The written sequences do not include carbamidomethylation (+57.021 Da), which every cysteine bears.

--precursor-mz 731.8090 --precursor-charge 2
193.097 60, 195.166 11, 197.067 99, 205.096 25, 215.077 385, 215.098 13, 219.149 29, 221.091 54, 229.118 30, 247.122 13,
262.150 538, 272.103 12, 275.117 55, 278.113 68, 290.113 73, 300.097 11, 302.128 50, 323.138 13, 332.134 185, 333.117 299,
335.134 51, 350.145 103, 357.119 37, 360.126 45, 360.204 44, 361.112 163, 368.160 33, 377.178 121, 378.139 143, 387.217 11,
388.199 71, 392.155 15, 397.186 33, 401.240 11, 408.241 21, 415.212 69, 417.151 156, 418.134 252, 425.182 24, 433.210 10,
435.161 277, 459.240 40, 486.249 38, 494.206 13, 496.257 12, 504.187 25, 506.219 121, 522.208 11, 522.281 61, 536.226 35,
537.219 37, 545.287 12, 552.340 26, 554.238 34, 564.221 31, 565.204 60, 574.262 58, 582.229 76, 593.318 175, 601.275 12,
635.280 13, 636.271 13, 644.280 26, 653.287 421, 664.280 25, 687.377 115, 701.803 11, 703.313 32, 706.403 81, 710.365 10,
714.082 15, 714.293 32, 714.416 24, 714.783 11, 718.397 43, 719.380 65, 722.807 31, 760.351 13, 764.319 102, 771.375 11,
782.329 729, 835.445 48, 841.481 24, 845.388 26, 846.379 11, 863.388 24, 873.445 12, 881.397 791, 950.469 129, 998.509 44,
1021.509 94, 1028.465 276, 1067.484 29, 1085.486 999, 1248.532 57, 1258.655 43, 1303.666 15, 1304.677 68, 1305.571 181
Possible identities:
1. [Carbamyl]-NGYGFVEFEDSR, very likely, 90%
Chemical formula: C64H87N17O23 | Calculated monoisotopic mass: 1461.6161 Da | Order taken from the database: S11-R12
Peak assignments:
- y2, 262.15
- y3, 377.18
- y4, 506.22
- y5, 653.29
- y6, 782.33
- y7, 881.40
- y8, 1028.47
- y9, 1085.49
- y11, 1305.57
- b2, 215.08
- b3, 378.14
- b4, 435.16
- b5, 582.23
- y5-H2O, 635.28
- y6-H2O, 764.32
- y7-H2O, 863.39
- y9-H2O, 1067.48
- y11-H2O^2+, 644.28
- b2-H2O, 197.07
- b3-H2O, 360.13
- b3-NH3, 361.11
- b4-H2O, 417.15
- b4-NH3, 418.13
- b5-H2O, 564.22
- b5-NH3, 565.20
- a3, 350.15
- a5, 554.24
- p-H2O^2+, 722.81
- int GY-CO, 193.10
- int GF, 205.10
- int GY, 221.09
- int VE, 229.12
- int GYG, 278.11
- int YGF, 368.16
- int GYGF, 425.18
- int GFVE, 433.21

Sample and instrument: This one is from Homo sapiens. enzyme=trypsin. Acquired with HCD fragmentation.